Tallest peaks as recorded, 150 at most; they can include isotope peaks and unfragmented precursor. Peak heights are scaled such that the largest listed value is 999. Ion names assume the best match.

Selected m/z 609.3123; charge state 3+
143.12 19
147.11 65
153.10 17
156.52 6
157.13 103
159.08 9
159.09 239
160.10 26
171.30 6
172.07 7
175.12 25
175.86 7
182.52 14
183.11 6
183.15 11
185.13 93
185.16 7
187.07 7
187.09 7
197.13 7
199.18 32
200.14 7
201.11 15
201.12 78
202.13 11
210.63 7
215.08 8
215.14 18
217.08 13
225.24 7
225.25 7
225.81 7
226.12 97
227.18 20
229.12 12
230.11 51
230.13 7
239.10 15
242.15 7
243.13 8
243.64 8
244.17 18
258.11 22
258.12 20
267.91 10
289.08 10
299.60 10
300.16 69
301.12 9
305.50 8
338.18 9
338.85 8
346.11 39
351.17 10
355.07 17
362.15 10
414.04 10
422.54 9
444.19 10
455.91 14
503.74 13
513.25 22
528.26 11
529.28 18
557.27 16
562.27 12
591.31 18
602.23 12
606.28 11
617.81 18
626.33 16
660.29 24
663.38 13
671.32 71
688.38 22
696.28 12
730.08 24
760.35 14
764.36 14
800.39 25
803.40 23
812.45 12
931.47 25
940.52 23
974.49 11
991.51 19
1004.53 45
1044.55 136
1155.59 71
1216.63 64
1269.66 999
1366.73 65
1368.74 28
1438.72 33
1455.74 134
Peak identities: 147.11 y1 +K, 688.38 y6, 803.40 y7 +D, 931.47 y8 +Q, 1044.55 y9 +L, 1269.66 y11 +PQ, 1455.74 y12 +W, 185.13 b2 +IA, 300.16 b3 +D, 557.27 b5 +AW, 1155.59 y10-NH3, 626.33 y11-H2O^2, 1438.72 y12-NH3, 157.13 a2, 529.28 a5, 159.08 internal-SA, 187.07 internal-AD, 226.12 internal-PQ, 230.13 internal-AW-CO, 242.15 internal-QL, 258.11 internal-ADA, 258.12 internal-AW, 444.19 internal-ADAW, 159.09 immonium W, 160.10 immonium W iso1
Putative IDs:
1) IADAWPQLQDHFSAVK | 0.99
Modifications: none
Calculated mass: 1824.9159 Da
Error: -0.4 ppm
Explained intensity: 65%
Backbone bonds with an ion: 9 of 15
From protein: Multifunctional procollagen lysine hydroxylase and glycosyltransferase LH3 (Plod3, Q9R0E1)
Position in protein: 346-361
Observed mass: 1824.915 Da
Termini: one end was not made by the enzyme

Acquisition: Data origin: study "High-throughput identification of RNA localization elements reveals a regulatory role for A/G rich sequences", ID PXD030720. Source species: Mus musculus. The sample: material: RNA pull-down eluate from differentiated neuronal cell lysate; extract: desthiobiotinylated RNA affinity purification. The proteins were cleaved with trypsin. Tandem mass spectra were obtained on Q Exactive HF. Fragment peaks have been charge-reduced to 1+ wherever their charge could be determined.